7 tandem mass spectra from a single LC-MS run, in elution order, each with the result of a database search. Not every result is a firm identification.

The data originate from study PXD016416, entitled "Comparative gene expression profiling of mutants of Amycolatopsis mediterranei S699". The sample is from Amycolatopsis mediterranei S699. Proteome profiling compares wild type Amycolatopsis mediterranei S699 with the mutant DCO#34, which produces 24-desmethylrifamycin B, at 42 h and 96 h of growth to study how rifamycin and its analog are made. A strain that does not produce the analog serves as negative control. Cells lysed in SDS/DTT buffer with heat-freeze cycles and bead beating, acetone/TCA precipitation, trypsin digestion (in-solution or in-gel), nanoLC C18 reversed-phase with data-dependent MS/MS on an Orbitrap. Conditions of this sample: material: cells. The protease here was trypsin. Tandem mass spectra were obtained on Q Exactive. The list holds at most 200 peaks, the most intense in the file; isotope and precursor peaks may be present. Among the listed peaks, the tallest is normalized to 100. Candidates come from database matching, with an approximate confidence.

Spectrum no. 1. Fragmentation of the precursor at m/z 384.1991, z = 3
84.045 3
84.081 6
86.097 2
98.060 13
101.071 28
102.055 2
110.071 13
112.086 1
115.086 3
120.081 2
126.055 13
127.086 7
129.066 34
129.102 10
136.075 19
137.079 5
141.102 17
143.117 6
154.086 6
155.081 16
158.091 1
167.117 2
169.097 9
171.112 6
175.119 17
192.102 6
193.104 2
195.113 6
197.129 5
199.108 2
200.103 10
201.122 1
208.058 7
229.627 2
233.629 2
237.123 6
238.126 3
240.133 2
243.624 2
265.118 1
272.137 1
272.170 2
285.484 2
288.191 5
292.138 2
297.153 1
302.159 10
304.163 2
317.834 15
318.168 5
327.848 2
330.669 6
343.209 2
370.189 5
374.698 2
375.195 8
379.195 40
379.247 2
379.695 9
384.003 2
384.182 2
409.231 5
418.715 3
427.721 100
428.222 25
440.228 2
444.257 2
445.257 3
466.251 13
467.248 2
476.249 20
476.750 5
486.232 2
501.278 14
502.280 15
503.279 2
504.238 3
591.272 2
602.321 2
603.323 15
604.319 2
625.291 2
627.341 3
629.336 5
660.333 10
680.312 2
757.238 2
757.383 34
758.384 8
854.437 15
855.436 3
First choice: GAAPPPGHGPHR
Estimated confidence: 0.99
Assigned peaks:
| m/z | ion |
|---|---|
| 101.071 | a2 |
| 110.071 | imm H |
| 112.086 | imm R-17 |
| 127.086 | int PG-28 |
| 129.066 | b2 |
| 141.102 | int AP-28 |
| 155.081 | int PG |
| 158.091 | y1-17 |
| 167.117 | int PP-28 |
| 169.097 | int AP |
| 175.119 | y1 |
| 195.113 | int PP |
| 200.103 | b3 |
| 233.629 | y4^2 |
| 240.133 | int AAP |
| 292.138 | int PGH |
| 297.153 | b4 |
| 302.159 | y5^2 |
| 317.834 | y9^3 |
| 318.168 | y9^3 iso1 |
| 330.669 | y6^2 |
| 379.195 | y7^2 |
| 379.695 | y7^2 iso1 |
| 409.231 | y3 |
| 427.721 | y8^2 |
| 428.222 | y8^2 iso1 |
| 466.251 | y4 |
| 476.249 | y9^2 |
| 476.750 | y9^2 iso1 |
| 660.333 | y6 |
| 757.383 | y7 |
| 758.384 | y7 iso1 |
| 854.437 | y8 |
| 855.436 | y8 iso1 |

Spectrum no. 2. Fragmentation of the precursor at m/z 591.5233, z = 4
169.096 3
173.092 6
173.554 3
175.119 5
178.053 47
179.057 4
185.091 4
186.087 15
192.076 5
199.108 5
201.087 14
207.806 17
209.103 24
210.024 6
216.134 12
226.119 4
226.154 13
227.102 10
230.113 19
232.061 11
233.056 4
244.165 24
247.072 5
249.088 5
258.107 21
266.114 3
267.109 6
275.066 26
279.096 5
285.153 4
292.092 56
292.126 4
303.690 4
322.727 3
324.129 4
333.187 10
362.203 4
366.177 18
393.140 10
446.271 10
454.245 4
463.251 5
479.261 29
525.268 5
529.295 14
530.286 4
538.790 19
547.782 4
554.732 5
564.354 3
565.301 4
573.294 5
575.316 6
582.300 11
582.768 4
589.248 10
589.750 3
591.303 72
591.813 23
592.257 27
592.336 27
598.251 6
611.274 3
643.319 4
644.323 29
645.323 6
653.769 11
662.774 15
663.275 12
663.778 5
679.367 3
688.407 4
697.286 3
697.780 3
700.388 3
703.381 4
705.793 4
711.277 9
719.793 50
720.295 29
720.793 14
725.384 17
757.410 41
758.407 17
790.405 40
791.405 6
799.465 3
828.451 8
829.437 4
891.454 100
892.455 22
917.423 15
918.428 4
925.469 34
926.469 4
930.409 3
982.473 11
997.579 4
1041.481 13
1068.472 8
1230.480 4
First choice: AHDSVTSHGSESENPAIDSPTPK
Estimated confidence: 0.99
Assigned peaks:
| m/z | ion |
|---|---|
| 209.103 | b2 |
| 226.154 | y2-18 |
| 244.165 | y2 |
| 324.129 | b3 |
| 454.245 | y9-18^2 |
| 463.251 | y9^2 |
| 529.295 | y5 |
| 554.732 | b11^2 |
| 589.248 | b12-18^2 |
| 589.750 | b12-18^2 iso1 |
| 598.251 | b12^2 |
| 611.274 | b6 |
| 644.323 | y6 |
| 645.323 | y6 iso1 |
| 653.769 | b13-18^2 |
| 662.774 | b13^2 |
| 663.275 | b13^2 iso1 |
| 663.778 | b13^2 iso2 |
| 711.277 | b14-17^2 |
| 719.793 | b14^2 |
| 720.295 | b14^2 iso1 |
| 720.793 | b14^2 iso2 |
| 757.410 | y7 |
| 758.407 | y7 iso1 |
| 828.451 | y8 |

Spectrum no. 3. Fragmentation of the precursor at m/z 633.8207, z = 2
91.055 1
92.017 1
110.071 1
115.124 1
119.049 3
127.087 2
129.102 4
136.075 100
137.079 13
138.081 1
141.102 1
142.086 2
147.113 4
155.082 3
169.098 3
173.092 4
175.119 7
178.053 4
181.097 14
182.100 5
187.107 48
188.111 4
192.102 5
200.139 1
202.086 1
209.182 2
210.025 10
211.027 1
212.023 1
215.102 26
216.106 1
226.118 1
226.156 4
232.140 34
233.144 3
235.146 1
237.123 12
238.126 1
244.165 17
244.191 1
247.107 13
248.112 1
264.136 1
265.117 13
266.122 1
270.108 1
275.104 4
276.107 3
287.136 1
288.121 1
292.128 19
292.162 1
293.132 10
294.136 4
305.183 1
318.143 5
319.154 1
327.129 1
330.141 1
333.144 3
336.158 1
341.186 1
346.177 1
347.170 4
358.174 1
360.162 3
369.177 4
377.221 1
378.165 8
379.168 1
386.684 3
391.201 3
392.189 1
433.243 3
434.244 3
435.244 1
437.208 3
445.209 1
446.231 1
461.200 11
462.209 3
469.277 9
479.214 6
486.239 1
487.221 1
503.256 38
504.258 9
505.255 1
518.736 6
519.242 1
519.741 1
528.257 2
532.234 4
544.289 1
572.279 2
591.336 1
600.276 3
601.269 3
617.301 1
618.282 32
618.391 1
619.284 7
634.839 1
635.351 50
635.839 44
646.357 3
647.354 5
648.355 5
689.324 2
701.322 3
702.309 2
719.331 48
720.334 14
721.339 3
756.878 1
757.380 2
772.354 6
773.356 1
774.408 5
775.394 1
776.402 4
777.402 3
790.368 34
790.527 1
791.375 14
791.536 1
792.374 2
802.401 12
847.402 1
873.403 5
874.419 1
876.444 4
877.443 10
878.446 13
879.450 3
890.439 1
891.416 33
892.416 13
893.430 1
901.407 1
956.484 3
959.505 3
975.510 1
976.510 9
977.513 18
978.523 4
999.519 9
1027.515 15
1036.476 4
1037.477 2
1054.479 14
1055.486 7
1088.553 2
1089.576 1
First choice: YQVTEGGVGAGTK
Estimated confidence: 0.75
Assigned peaks:
| m/z | ion |
|---|---|
| 129.102 | y1-18 |
| 136.075 | imm Y |
| 137.079 | imm Y iso1 |
| 138.081 | imm Y iso2 |
| 147.113 | y1 |
| 264.136 | a2 |
| 270.108 | int TEG-18 |
| 275.104 | b2-17 |
| 287.136 | int GAGT |
| 288.121 | int TEG |
| 292.128 | b2 |
| 305.183 | y3 |
| 391.201 | b3 |
| 433.243 | y5 |
| 646.357 | y8 |
| 757.380 | y9-18 |
| 775.394 | y9 |
| 873.403 | b9-18 |
| 876.444 | y10 |
| 891.416 | b9 |
| 892.416 | b9 iso1 |
| 975.510 | y11 |

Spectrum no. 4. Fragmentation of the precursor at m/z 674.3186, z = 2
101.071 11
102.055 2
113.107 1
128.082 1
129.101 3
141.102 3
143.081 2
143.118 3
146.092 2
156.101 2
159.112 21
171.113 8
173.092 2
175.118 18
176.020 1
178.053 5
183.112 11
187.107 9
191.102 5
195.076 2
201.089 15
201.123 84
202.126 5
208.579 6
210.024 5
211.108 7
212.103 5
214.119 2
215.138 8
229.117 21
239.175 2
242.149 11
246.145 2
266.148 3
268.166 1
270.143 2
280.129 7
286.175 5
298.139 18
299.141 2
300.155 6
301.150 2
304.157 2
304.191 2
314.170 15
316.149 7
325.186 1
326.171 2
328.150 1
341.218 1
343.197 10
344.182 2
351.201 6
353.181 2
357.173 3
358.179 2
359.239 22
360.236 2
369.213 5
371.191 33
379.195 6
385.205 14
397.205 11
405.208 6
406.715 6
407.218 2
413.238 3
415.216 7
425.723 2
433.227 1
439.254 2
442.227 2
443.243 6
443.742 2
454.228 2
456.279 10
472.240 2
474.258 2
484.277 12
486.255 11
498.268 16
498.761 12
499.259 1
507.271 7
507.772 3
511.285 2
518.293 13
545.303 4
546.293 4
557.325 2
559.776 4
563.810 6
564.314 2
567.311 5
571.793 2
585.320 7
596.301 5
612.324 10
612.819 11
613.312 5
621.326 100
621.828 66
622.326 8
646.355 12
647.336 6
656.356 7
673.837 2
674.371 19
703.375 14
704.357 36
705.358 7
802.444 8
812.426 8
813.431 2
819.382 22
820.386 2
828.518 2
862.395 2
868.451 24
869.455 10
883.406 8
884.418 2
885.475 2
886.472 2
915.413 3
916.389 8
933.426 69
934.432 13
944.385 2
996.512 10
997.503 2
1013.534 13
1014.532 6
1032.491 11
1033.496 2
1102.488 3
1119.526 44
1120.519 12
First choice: EVSVNDGELTER
Estimated confidence: 0.90
Assigned peaks:
| m/z | ion |
|---|---|
| 102.055 | a1 |
| 175.118 | y1 |
| 201.123 | a2 |
| 202.126 | a2 iso1 |
| 211.108 | b2-18 |
| 229.117 | b2 |
| 268.166 | int VSV-18 |
| 286.175 | int VSV |
| 298.139 | b3-18 |
| 299.141 | b3-18 iso1 |
| 300.155 | int GEL |
| 301.150 | int SVN |
| 316.149 | b3 |
| 326.171 | int ELT-18 |
| 344.182 | int ELT |
| 397.205 | b4-18 |
| 405.208 | y3 |
| 415.216 | b4 |
| 518.293 | y4 |
| 647.336 | y5 |
| 704.357 | y6 |
| 705.358 | y6 iso1 |
| 819.382 | y7 |
| 820.386 | y7 iso1 |
| 915.413 | y8-18 |
| 933.426 | y8 |
| 934.432 | y8 iso1 |
| 1032.491 | y9 |
| 1033.496 | y9 iso1 |
| 1119.526 | y10 |

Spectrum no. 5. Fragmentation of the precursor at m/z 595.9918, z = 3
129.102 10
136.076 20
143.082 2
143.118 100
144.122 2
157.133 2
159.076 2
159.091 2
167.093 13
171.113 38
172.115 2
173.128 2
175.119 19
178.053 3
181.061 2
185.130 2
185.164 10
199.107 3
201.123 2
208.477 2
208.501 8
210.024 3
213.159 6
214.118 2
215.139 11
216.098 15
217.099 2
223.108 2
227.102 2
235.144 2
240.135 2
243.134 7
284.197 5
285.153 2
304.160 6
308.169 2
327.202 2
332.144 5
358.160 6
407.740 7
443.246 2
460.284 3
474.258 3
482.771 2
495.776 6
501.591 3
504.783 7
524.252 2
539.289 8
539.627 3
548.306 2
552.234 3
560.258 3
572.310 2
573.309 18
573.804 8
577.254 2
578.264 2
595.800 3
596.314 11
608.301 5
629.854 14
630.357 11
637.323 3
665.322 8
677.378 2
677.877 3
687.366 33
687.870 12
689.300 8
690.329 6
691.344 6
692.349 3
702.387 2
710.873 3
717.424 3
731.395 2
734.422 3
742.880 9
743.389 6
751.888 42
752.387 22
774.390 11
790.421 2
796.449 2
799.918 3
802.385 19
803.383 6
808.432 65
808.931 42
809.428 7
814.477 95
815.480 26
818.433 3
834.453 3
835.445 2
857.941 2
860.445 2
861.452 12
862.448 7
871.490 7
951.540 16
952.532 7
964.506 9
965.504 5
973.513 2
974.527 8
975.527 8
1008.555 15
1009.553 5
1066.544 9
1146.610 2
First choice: AVLEDIHH(cam)PSGLALTR
Estimated confidence: 0.70
Assigned peaks:
| m/z | ion |
|---|---|
| 143.118 | a2 |
| 144.122 | a2 iso1 |
| 157.133 | int LA-28 |
| 171.113 | b2 |
| 172.115 | b2 iso1 |
| 175.119 | y1 |
| 185.130 | int LA |
| 185.164 | int VL-28 |
| 213.159 | int VL |
| 215.139 | int LT |
| 243.134 | int LE |
| 284.197 | b3 |
| 332.144 | int HH(cam) |
| 358.160 | int LED |
| 407.740 | y8^2 |
| 460.284 | y4 |
| 495.776 | y9-18^2 |
| 501.591 | y13^3 |
| 504.783 | y9^2 |
| 539.289 | y14^3 |
| 539.627 | y14^3 iso1 |
| 560.258 | int DIHH(cam) |
| 572.310 | y15^3 |
| 573.309 | y10^2 |
| 629.854 | y11^2 |
| 630.357 | y11^2 iso1 |
| 687.366 | y12^2 |
| 687.870 | y12^2 iso1 |
| 717.424 | y7 |
| 742.880 | y13-18^2 |
| 751.888 | y13^2 |
| 752.387 | y13^2 iso1 |
| 799.918 | y14-17^2 |
| 808.432 | y14^2 |
| 808.931 | y14^2 iso1 |
| 809.428 | y14^2 iso2 |
| 814.477 | y8 |
| 815.480 | y8 iso1 |
| 1008.555 | y9 |
| 1009.553 | y9 iso1 |

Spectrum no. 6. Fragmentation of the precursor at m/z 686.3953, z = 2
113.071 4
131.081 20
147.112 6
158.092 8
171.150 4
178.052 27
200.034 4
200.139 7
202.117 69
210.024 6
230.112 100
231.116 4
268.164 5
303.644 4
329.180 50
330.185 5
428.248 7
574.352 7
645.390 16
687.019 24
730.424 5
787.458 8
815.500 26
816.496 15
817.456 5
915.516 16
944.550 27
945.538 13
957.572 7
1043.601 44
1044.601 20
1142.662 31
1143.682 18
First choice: (cam)-TAVVEGLAQSIVK
Estimated confidence: 0.70
Assigned peaks:
| m/z | ion |
|---|---|
| 131.081 | a1 |
| 147.112 | y1 |
| 202.117 | a2 |
| 230.112 | b2 |
| 231.116 | b2 iso1 |
| 329.180 | b3 |
| 330.185 | b3 iso1 |
| 428.248 | b4 |
| 574.352 | y5 |
| 645.390 | y6 |
| 815.500 | y8 |
| 816.496 | y8 iso1 |
| 1043.601 | y10 |
| 1044.601 | y10 iso1 |
| 1142.662 | y11 |

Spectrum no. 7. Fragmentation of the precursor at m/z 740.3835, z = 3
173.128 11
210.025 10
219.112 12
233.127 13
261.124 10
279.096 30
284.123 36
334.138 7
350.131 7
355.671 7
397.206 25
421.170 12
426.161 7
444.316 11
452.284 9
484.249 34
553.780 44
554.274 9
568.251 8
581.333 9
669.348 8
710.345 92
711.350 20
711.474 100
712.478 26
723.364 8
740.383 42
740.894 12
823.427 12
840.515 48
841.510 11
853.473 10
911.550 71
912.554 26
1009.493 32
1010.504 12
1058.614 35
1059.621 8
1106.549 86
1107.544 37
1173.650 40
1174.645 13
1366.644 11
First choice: LQNEALALPYPGELPEPRPD
Estimated confidence: 0.90
Assigned peaks:
| m/z | ion |
|---|---|
| 284.123 | int PGE |
| 355.671 | y6^2 |
| 397.206 | int PGEL |
| 484.249 | y4 |
| 553.780 | y10^2 |
| 669.348 | b6 |
| 710.345 | y6 |
| 711.350 | y6 iso1 |
| 723.364 | b7-17 |
| 740.383 | precursor^3 |
| 823.427 | y7 |
| 853.473 | b8 |
| 1009.493 | y9 |
| 1010.504 | y9 iso1 |
| 1106.549 | y10 |
| 1107.544 | y10 iso1 |
| 1366.644 | y12 |